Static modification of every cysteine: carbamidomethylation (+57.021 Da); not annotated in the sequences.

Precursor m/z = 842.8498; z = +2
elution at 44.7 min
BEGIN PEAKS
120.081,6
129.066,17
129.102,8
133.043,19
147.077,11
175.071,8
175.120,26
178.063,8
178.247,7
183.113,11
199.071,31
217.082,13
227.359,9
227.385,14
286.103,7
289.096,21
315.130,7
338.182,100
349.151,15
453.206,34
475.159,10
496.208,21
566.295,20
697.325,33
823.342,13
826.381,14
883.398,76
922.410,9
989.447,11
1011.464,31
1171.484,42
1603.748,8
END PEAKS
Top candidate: [Gln->pyro-Glu]-QVSSECQGEMLDYR - firm, 99%
Modified residues: cyclisation to pyroglutamate on the N-terminus | Formula: C68H105N19O27S2 | Mass error: -1.1 ppm | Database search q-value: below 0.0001 | Protein: Golgi apparatus protein 1 (GLG1, Q92896) | Order not fixed by the main ion series: Q1-E5
Fragment assignments:
338.18,y2
883.40,y7
1171.48,y9
453.21,y3
697.33,y5
1011.46,y8
199.07,int(SE-18)
175.12,y1
496.21,b5-18
289.10,int(CQ)
566.30,y4
133.04,C(cam) immonium
826.38,y6
217.08,int(SE)
183.11,a2
147.08,int(SS-28)
475.16,int(ECQG)
175.07,int(SS)
315.13,int(QGE)

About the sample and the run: The material is from Homo sapiens. Fractions in SDS/DTT were cleaned with 8 M urea on filter columns, reduced and alkylated, then trypsin-digested overnight. Nano-LC on in-house C18 columns with a 113 min gradient, positive-mode top-15 DDA HCD on an Orbitrap; label-free. The sample: strain: ARPE-19; material: late endosomes; genotype: wild type. Protease: trypsin. Acquisition instrument: Q Exactive HF.